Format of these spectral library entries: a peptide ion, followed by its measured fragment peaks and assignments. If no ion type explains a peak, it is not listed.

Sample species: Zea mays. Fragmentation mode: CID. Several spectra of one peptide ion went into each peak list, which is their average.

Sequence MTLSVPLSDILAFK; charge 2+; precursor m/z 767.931
1302.753 = 41 <y_12>
1189.669 = 119 <y_11>
1102.634 = 96 <y_10>
1003.569 = 1000 <y_9>
906.519 = 45 <y_8>
793.434 = 63 <y_7>
759.414 = 36 <parent-NH3²⁺>
706.404 = 54 <y_6>
639.362 = 74 <internal-PLSDIL>
591.377 = 48 <y_5>
551.820 = 26 <y_10²⁺>
532.272 = 51 <b_5>
526.280 = 40 <internal-PLSDI>
514.261 = 205 <b_5-H2O>
504.277 = 76 <a_5>
502.287 = 107 <y_9²⁺>
478.299 = 41 <y_4>
433.206 = 112 <b_4>
415.193 = 281 <b_4-H2O>
413.198 = 32 <internal-PLSD>
405.207 = 40 <a_4>
401.231 = 24 <internal-TLSV>
365.212 = 31 <y_3>
346.172 = 53 <b_3>
328.164 = 81 <b_3-H2O>
284.154 = 60 <internal-SVP>
215.083 = 39 <b_2-H2O>
ID confidence: 99%

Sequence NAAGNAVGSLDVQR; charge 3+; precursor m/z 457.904
873.478 = 62 <y_8>
774.406 = 947 <y_7>
756.394 = 59 <y_7-H2O>
717.386 = 153 <y_6>
630.350 = 157 <y_5>
517.271 = 623 <y_4>
499.224 = 482 <b_6>
482.195 = 243 <b_6-NH3>
428.188 = 158 <b_5>
411.162 = 88 <b_5-NH3>
402.243 = 376 <y_3>
357.212 = 1000 <internal-VGSL>
315.680 = 108 <y_5²⁺>
303.175 = 90 <y_2>
286.149 = 171 <y_2-NH3>
257.122 = 83 <b_3>
ID confidence: 99%

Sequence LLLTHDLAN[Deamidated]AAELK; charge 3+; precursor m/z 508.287
1082.533 = 261 <y_10>
945.474 = 793 <y_9>
830.449 = 633 <y_8>
806.465 = 296 <b_7>
717.367 = 908 <y_7>
705.374 = 898 <y_13²⁺>
693.383 = 431 <b_6>
648.833 = 846 <y_12²⁺>
646.330 = 809 <y_6>
592.293 = 567 <y_11²⁺>
541.769 = 1000 <y_10²⁺>
531.304 = 592 <y_5>
460.268 = 302 <y_4>
389.234 = 254 <y_3>
260.192 = 278 <y_2>
ID confidence: 99%

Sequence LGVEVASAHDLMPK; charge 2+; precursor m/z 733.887
1223.593 = 256 <b_12>
1197.579 = 251 <y_11>
1195.609 = 45 <a_12>
1092.554 = 124 <b_11>
1068.536 = 358 <y_10>
979.472 = 193 <b_10>
969.469 = 1000 <y_9>
898.433 = 597 <y_8>
864.441 = 57 <b_9>
811.401 = 251 <y_7>
740.366 = 253 <y_6>
724.870 = 49 <parent-H2O²⁺>
677.334 = 315 <y_13²⁺>
656.347 = 57 <b_7>
648.826 = 197 <y_12²⁺>
638.343 = 58 <b_7-H2O>
603.309 = 163 <y_5>
599.290 = 201 <y_11²⁺>
590.788 = 84 <y_11-H2O²⁺ iso1>
590.286 = 83 <y_11-H2O²⁺>
569.320 = 86 <b_6>
541.329 = 41 <a_6>
498.285 = 178 <b_5>
488.281 = 96 <y_4>
470.289 = 237 <a_5>
399.216 = 437 <b_4>
385.202 = 112 <internal-GVEV>
375.201 = 175 <y_3>
371.222 = 116 <a_4>
270.175 = 75 <b_3>
244.161 = 249 <y_2>
ID confidence: 99%